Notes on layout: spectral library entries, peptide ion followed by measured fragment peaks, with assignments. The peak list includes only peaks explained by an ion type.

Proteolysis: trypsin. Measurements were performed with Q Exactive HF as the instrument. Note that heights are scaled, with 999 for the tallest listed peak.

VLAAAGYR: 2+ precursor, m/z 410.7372
157.132   18 int. LA-CO / 158.092   16 y1-NH3 / 175.118   104 y1 / 185.127   17 int. LA / 185.164   485 a2 / 213.159   218 b2 / 284.195   36 b3 / 378.177   19 y3-NH3 / 395.203   55 y3 / 466.239   117 y4
537.276   206 y5 / 608.312   999 y6 / 721.397   118 y7
Assignment confidence: very high

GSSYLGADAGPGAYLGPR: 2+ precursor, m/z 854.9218
175.117   182 y1 / 214.081   50 b3-H2O / 277.152   25 int. YL / 329.191   279 y3 / 377.144   237 b4-H2O / 442.275   62 y4 / 605.338   190 y5 / 830.448   368 y8 / 887.469   963 y9 / 958.507   440 y10
1073.533   693 y11 / 1201.589   999 y13 / 1314.675   179 y14
Assignment confidence: very high